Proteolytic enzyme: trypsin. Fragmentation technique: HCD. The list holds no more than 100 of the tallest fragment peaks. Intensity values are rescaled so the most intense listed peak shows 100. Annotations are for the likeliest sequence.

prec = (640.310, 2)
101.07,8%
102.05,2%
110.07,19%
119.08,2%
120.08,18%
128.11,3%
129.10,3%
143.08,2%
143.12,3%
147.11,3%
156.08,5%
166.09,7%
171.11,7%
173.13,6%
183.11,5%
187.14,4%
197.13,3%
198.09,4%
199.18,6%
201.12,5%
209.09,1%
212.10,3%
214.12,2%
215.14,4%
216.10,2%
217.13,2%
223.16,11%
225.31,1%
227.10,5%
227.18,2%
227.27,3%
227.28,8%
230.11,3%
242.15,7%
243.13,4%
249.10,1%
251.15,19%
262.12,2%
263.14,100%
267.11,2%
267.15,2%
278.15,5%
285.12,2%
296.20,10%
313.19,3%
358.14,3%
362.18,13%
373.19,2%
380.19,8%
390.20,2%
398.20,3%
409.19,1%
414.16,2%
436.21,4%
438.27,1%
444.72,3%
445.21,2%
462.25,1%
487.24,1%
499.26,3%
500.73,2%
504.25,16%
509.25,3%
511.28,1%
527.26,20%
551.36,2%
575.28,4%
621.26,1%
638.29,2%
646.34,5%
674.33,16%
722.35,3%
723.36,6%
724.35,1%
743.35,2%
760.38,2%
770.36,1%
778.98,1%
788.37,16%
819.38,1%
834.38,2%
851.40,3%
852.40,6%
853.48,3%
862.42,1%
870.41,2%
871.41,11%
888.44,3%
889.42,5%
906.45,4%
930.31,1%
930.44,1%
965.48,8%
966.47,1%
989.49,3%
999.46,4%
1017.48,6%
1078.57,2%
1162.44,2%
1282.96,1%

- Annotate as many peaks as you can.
  166.09 is y1, 263.14 is y2, 251.15 is b2, 380.19 is b3, 527.26 is b4, 674.33 is b5, 788.37 is b6, 889.42 is b7, 445.21 is b7^2, 1017.48 is b8, 373.19 is y3-H2O, 362.18 is b3-H2O, 770.36 is b6-H2O, 871.41 is b7-H2O, 436.21 is b7-H2O^2, 999.46 is b8-H2O, 500.73 is b8-NH3^2, 223.16 is a2, 499.26 is a4, 646.34 is a5, 760.38 is a6, 989.49 is a8, 198.09 is internal NT-H2O, 212.10 is internal TQ-H2O, 215.14 is internal LE-CO, 216.10 is internal NT, 230.11 is internal TQ, 243.13 is internal LE, 262.12 is internal FN, 390.20 is internal LEF, 409.19 is internal FFN, 101.07 is imm. Q, 102.05 is imm. E, 110.07 is imm. H, 120.08 is imm. F

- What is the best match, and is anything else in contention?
  #1 HLEFFNTQPF (prob. 99%)

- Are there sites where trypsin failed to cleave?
  Zero missed sites.

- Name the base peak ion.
  The ion observed at m/z 263.14 is y2. It represents the last 2 residues (PF), charge 1+.